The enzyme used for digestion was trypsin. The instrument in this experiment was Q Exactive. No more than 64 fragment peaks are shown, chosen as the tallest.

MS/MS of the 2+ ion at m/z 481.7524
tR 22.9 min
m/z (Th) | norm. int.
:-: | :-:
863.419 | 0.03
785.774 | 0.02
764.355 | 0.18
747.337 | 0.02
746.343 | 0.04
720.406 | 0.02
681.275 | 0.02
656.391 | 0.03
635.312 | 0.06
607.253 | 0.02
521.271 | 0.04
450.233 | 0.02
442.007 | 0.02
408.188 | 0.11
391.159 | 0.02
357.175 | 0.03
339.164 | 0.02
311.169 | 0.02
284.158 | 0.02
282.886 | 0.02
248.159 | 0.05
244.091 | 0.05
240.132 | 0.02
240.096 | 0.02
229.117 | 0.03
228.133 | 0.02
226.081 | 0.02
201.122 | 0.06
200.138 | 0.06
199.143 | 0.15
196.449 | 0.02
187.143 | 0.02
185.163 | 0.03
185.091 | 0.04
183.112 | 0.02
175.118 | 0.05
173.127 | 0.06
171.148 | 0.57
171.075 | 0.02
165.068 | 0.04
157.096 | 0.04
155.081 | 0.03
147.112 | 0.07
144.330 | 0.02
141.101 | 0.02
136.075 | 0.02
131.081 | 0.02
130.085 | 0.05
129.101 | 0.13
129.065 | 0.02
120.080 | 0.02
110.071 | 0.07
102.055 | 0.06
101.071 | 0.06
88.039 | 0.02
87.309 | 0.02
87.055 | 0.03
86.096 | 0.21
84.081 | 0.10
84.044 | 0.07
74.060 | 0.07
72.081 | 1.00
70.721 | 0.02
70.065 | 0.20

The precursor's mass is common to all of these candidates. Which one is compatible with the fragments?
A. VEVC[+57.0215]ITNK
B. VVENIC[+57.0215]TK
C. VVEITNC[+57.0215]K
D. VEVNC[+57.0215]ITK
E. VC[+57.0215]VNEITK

Option B. b and y ions matched in the spectrum: 4 for A, 8 for B, 5 for C, 6 for D and 3 for E.

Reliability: 99%
Assignments: [(72.081, "Imm-V"), (74.060, "Imm-T"), (84.044, "Imm-E-H2O"), (84.081, "Imm-K-NH3"), (86.096, "Imm-L/I"), (87.055, "Imm-N"), (102.055, "Imm-E"), (129.101, "y1-H2O+"), (130.085, "y1-NH3+"), (147.112, "y1+"), (171.148, "a2+"), (199.143, "b2+"), (200.138, "int(NI-CO)"), (201.122, "int(VE-CO)"), (226.081, "int(EN-H2O)"), (228.133, "int(NI)"), (229.117, "int(VE)"), (244.091, "int(EN)"), (248.159, "y2+"), (339.164, "int(ENI-H2O)"), (357.175, "int(ENI)"), (391.159, "y3-NH3+"), (408.188, "y3+"), (521.271, "y4+"), (635.312, "y5+"), (746.343, "y6-H2O+"), (764.355, "y6+"), (863.419, "y7+")]